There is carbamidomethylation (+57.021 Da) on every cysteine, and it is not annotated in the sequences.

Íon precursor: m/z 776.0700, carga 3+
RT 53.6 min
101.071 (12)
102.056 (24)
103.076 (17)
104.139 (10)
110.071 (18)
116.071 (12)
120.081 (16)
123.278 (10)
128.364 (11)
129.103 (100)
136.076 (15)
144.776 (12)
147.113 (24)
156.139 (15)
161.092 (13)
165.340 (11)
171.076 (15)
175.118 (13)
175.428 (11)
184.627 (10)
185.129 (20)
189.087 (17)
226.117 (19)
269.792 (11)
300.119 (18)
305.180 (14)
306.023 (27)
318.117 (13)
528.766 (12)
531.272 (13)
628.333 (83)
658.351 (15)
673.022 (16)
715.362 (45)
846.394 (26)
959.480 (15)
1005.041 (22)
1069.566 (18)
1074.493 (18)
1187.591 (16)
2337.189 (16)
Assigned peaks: 147.113 [y1], 305.180 [y3], 531.272 [y5], 628.333 [y6], 715.362 [y7], 846.394 [y8], 959.480 [y9], 1074.493 [y10], 1187.591 [y11], 658.351 [y12++], 1005.041 [y20++], 1069.566 [y21++], 189.087 [b2], 129.103 [y1-H2O], 528.766 [y10-H2O++], 171.076 [b2-H2O], 300.119 [b3-H2O], 161.092 [a2], 185.129 [internal-AI], 226.117 [internal-PQ], 101.071 [Q immonium], 102.056 [E immonium]
Sequence: STEGPQGAVAIKLDLMSPPESAK
P(correct): 0.99
Also possible: n/a
Chemical formula: C100H168N26O35S; Error: -0.2 ppm; Backbone bonds with an ion: 12 of 22; Source protein: Proton-coupled amino acid transporter 2 (SLC36A2, Q495M3); Protein positions: 6-28; Protein's organism: Homo sapiens; Order not shown by the fragments: S1-T2, G4-I11, P19-E20, S21-A22

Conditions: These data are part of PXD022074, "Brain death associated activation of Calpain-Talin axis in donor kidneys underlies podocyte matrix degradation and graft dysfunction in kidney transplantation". The sample was obtained from Homo sapiens. Conditions of this sample: run type: fraction series; material: kidney cortex biopsy, pooled; fraction: gel slice 06. Protein digestion was performed with trypsin. The experiment used Q Exactive HF as its mass spectrometer.